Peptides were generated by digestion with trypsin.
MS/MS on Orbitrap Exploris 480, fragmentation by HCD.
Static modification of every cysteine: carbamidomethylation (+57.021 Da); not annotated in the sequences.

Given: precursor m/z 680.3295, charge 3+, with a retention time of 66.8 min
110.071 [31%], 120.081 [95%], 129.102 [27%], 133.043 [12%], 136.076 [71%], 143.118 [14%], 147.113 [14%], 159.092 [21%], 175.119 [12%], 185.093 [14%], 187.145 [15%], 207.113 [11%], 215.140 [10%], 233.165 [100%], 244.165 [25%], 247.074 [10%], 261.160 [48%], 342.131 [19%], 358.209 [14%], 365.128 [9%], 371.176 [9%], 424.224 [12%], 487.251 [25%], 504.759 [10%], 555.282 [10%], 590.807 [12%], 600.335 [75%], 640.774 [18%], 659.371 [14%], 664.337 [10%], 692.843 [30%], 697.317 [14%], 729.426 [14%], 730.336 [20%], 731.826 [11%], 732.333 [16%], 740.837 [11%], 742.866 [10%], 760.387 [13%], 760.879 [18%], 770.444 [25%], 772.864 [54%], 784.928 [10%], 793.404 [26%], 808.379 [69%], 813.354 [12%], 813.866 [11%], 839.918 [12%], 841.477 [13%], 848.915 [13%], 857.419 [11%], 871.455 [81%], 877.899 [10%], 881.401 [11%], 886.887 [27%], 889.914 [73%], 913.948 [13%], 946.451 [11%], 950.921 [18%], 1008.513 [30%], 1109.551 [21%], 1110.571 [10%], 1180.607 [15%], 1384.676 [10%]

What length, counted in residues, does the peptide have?
17 amino acid residues.

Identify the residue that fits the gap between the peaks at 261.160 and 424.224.
Delta = 163.064; match: tyrosine (Y) (residue mass 163.063).

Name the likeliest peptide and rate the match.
{"FLYACGFATHPDEELLR": 0.99}

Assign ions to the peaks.
110.071 [Imm-H]; 120.081 [Imm-F]; 133.043 [Imm-C(cam)]; 136.076 [Imm-Y]; 175.119 [y1]; 233.165 [a2]; 261.160 [b2]; 342.131 [int. PDE]; 365.128 [int. CGF]; 424.224 [b3]; 504.759 [y8++]; 555.282 [y9++]; 590.807 [y10++]; 659.371 [y5]; 664.337 [y11++]; 692.843 [y12++]; 772.864 [y13++]; 808.379 [y14++]; 871.455 [y7]; 881.401 [y15-NH3++]; 889.914 [y15++]; 946.451 [y16++]; 1008.513 [y8]; 1109.551 [y9]; 1180.607 [y10]; 1384.676 [y12]

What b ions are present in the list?
b2 and b3.